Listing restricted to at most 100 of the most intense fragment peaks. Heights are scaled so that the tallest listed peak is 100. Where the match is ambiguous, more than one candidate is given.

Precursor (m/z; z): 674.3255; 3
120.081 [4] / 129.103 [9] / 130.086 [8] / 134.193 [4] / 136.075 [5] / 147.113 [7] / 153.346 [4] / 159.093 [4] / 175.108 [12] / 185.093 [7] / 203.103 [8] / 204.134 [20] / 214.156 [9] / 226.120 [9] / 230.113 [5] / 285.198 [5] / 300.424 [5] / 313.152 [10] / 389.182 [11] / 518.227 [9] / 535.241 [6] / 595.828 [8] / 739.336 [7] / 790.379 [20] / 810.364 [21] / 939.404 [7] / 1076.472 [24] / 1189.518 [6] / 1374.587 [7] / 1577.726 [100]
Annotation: {"y(1)": 147.113, "y(2)": 204.134, "y(5)": 535.241, "y(7)": 739.336, "y(8)": 810.364, "y(9)": 939.404, "y(10)": 1076.472, "y(14)": 1577.726, "b(2)": 203.103, "y(1)-18": 129.103, "y(1)-17": 130.086, "b(2)-18": 185.093, "b(3)-18": 313.152, "a(2)": 175.108, "int(PQ)": 226.120, "int(TQ)": 230.113, "int(PQY)": 389.182, "immonium F": 120.081, "immonium Y": 136.075}
Likeliest peptide: TTQIPQYLHEAGFTDDGK [99%]
Formula: C89H133N23O31; Precursor error: +0.4 ppm; Share of listed intensity explained: 77%; Bond coverage: 9 of 17; Protein's organism: Trichoplusia ni; Observed mass: 2019.955 Da

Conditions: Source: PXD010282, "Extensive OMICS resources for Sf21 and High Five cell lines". The study's record names Spodoptera frugiperda and Trichoplusia ni. The protease used was trypsin. Fragment m/z values are singly charged equivalents where a charge could be assigned, and as recorded otherwise.